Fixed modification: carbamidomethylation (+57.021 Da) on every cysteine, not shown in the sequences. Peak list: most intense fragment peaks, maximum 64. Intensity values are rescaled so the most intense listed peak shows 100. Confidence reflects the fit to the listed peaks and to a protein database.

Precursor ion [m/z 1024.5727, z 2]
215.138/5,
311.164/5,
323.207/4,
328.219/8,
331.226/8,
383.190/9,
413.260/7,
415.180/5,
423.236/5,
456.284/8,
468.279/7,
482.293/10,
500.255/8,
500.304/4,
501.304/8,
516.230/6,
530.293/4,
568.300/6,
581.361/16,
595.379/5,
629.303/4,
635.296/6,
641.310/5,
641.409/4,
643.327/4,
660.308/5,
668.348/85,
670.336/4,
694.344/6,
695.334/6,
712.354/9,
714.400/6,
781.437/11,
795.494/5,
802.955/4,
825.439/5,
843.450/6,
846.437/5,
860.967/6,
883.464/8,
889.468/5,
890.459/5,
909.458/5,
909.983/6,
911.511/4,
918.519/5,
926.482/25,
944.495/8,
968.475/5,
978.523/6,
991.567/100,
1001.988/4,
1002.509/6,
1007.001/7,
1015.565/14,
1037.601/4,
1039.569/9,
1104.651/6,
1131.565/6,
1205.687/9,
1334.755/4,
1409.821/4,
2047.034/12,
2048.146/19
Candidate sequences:
1. TLLATVDETIPLLPASTHR | secure, 99%
Chemical formula: C91H154N24O29; Precursor mass error: -0.2 ppm; Cleavages seen: 11 of 18; Neutral mass: 2047.131 Da; Order taken from the database: T1-L2, V6-D7, P11-L12, P14-A15, S16-R19
What each peak is: {"215.138": "b2", "328.219": "b3", "482.293": "b5-H2O", "500.255": "y4", "500.304": "b5", "581.361": "b6-H2O", "668.348": "y6", "714.400": "b7", "781.437": "y7", "825.439": "y15²⁺", "843.450": "b8", "860.967": "y16²⁺", "926.482": "b9-H2O", "944.495": "b9", "991.567": "y9", "1015.565": "p-H2O²⁺", "1039.569": "b10-H2O", "1104.651": "y10", "1205.687": "y11", "1334.755": "y12", "2048.146": "p"}

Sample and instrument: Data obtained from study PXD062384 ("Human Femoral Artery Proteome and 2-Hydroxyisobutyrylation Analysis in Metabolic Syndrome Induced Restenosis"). Origin (species): Homo sapiens. The proteins had been digested by trypsin. Source instrument: timsTOF Pro. Fragments with a clear isotope pattern were recalculated as singly charged ions.